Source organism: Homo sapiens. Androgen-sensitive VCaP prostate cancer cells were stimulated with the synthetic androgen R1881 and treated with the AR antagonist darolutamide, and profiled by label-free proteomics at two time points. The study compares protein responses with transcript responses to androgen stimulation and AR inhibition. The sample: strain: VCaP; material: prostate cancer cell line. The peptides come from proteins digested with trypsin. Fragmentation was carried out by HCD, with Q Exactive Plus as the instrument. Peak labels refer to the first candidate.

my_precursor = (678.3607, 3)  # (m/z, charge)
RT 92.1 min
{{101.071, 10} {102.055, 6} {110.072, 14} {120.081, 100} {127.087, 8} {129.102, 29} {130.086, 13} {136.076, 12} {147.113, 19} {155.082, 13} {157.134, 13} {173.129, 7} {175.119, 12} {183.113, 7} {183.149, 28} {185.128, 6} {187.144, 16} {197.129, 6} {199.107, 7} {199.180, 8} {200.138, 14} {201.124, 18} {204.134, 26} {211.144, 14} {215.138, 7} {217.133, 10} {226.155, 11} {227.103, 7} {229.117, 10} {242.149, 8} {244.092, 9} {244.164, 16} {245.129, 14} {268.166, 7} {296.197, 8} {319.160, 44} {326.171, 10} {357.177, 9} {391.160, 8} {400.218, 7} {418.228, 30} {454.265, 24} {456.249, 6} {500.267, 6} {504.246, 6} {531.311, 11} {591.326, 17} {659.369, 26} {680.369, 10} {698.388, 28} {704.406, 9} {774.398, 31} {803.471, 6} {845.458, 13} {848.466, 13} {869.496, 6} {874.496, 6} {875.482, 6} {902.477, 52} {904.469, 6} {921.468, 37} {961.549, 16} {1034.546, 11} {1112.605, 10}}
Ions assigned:
* 147.113 = y1
* 204.134 = y2
* 319.160 = y3
* 418.228 = y4
* 531.311 = y5
* 659.369 = y7
* 774.398 = y8
* 921.468 = y9
* 1034.546 = y10
* 904.469 = y17++
* 226.155 = b2
* 454.265 = b4
* 698.388 = b6
* 845.458 = b7
* 902.477 = b8
* 500.267 = b9++
* 1112.605 = b10
* 129.102 = y1-H2O
* 130.086 = y1-NH3
* 400.218 = y4-H2O
* 680.369 = b6-H2O
* 127.087 = internal-GP-CO
* 155.082 = internal-GP
* 157.134 = internal-AI-CO
* 183.149 = internal-PL-CO
* 185.128 = internal-AI
* 197.129 = internal-VP
* 199.107 = internal-PE-CO
* 201.124 = internal-EV-CO
* 211.144 = internal-PL
* 217.133 = internal-PF-CO
* 227.103 = internal-PE
* 229.117 = internal-EV
* 242.149 = internal-GAI
* 244.092 = internal-DGA
* 245.129 = internal-PF
* 268.166 = internal-GPL
* 326.171 = internal-PEV
* 357.177 = internal-DGAI
* 391.160 = internal-FDGA
* 102.055 = imm E
* 120.081 = imm F
Likeliest peptide: KPEVPFFGPLFDGAIVS(+27.99)GK - 90%
Monoisotopic mass: 2032.0670 Da
Precursor mass error: -3.3 ppm
Explained intensity: 77%
Backbone bonds with an ion: 14 of 18
Taxon: Homo sapiens
Observed mass: 2032.060 Da
Residues the ladder does not order: K1-P2, E3-V4, P5-F6, G13-A14